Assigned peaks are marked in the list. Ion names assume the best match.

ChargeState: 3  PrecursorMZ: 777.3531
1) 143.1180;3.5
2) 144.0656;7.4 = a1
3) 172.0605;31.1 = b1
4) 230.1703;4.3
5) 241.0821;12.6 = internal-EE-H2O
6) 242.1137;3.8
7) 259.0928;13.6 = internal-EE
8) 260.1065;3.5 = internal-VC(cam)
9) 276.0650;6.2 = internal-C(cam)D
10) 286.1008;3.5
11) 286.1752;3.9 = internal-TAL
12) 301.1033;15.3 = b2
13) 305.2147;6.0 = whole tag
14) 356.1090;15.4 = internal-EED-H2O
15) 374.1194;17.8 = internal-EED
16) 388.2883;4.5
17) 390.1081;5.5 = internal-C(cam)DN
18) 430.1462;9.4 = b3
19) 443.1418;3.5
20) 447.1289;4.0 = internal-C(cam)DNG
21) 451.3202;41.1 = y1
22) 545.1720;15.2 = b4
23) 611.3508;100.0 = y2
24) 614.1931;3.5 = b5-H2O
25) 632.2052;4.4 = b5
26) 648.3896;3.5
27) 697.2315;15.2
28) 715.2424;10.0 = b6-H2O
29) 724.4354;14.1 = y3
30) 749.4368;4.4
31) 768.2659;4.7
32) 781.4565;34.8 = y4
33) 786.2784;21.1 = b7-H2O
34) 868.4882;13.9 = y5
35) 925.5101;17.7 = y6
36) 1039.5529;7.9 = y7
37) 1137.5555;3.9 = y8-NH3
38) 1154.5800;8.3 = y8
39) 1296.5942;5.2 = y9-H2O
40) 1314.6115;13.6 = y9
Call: (ac)-EEEDSTALVC(cam)DNGSGLC(cam)K(tmtpro) (0.99)
Modifications: acetylation on the N-terminus, carbamidomethylation on C10, carbamidomethylation on C17 and a TMTpro tag on K18
Formula: C87[13C]7H153N23[15N]2O39S2
Calculated mass: 2329.0374 Da
Precursor error: +0.0 ppm
Explained intensity: 90%

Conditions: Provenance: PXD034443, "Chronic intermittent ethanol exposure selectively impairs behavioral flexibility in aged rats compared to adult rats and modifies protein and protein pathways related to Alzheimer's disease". The sample originates from Rattus norvegicus. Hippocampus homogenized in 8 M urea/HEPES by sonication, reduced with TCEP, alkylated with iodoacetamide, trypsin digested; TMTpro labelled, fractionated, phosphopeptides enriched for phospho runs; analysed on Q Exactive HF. Conditions of this sample: material: hippocampus; time: young adult (8 weeks old at start); tmt mix: ethanol gavage and water gavage rats; fraction: 3. Digestion protease: trypsin. MS/MS acquired on Q Exactive HF.